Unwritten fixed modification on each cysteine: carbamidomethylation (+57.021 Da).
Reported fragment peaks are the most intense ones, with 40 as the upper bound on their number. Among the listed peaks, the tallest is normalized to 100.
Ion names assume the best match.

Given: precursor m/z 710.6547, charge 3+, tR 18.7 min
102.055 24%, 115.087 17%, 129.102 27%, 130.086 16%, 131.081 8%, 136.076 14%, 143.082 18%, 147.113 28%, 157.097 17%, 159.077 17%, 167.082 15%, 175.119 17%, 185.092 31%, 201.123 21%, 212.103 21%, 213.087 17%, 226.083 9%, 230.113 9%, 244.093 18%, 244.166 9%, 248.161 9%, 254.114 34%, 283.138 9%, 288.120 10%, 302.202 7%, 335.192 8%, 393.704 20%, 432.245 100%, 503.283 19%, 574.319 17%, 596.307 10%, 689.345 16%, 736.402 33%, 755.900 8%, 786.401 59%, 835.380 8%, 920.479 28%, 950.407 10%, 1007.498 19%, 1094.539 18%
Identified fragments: 102.06 = imm E; 115.09 = a2; 129.10 = y1-H2O; 130.09 = y1-NH3; 131.08 = AS-CO internal; 143.08 = b2; 147.11 = y1; 157.10 = PS-CO internal; 159.08 = AS internal; 167.08 = PS-H2O internal; 185.09 = PS internal; 212.10 = b3-H2O; 213.09 = PD internal; 226.08 = EN-H2O internal; 230.11 = b3; 244.09 = EN internal; 248.16 = y2; 283.14 = b4-H2O; 288.12 = SAE internal; 335.19 = y3; 393.70 = y8(2+); 432.25 = y4; 503.28 = y5; 574.32 = y6; 689.35 = y7; 786.40 = y8
Best match: AASAEIEENEGNEPDAAPSTK (0.99)
Calculated monoisotopic mass: 2128.9397 Da
Error: +1.2 ppm
Cleavages seen: 10 of 20
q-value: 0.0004
Source protein: HMG box domain-containing protein (PHATRDRAFT_50336, B7GDS2)
Protein's organism: Phaeodactylum tricornutum

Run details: The sample was taken from Phaeodactylum tricornutum. Recorded for this sample: strain: Pt1 CCMP2561; material: cells; time: 7 days. The proteins were cleaved with trypsin. These are HCD spectra acquired on Q Exactive HF.